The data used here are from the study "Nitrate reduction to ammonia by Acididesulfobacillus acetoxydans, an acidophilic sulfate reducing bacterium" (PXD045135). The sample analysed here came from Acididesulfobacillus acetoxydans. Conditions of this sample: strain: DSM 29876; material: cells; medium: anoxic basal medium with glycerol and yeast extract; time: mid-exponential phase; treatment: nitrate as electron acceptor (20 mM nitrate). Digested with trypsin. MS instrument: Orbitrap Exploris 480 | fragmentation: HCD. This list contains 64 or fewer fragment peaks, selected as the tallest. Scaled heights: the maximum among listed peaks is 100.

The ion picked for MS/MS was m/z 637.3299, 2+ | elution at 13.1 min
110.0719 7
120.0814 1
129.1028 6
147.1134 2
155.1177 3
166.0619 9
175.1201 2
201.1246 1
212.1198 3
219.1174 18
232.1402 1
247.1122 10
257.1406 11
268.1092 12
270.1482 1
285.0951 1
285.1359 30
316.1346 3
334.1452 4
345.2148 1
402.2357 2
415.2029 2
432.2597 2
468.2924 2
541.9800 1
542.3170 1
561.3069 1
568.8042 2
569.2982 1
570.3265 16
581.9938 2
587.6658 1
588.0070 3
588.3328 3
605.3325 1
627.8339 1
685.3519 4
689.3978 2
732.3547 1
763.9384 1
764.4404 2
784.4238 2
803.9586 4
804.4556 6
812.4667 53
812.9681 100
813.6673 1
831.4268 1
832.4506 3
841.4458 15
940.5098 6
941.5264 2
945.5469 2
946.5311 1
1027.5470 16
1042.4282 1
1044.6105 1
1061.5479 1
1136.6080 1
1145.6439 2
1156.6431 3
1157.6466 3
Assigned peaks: 219.1174 a(2), 570.3265 y(6), 1027.5470 y(11), 841.4458 y(9), 247.1122 b(2), 129.1028 y(1)-H2O, 940.5098 y(10), 334.1452 b(3), 685.3519 y(7), 316.1346 b(3)-H2O, 402.2357 y(4), 415.2029 b(4)-H2O, 784.4238 y(8), 147.1134 y(1), 345.2148 y(3), 270.1482 b(3)-CH4SO, 605.3325 parent-CH4SO²⁺
Peptide call: M(+15.99)VSVGVDPAGPTK
Match confidence: 99%
Other possibilities: none
Mods: oxidation on M1
Chemical formula: C54H92N14O19S
Calculated mass: 1272.6384 Da
Precursor mass error: +5.4 ppm
Share of listed intensity explained: 27%
Source protein: Uncharacterized protein (DEACI_2526, A0A8S0XC10)
Protein positions: 49-61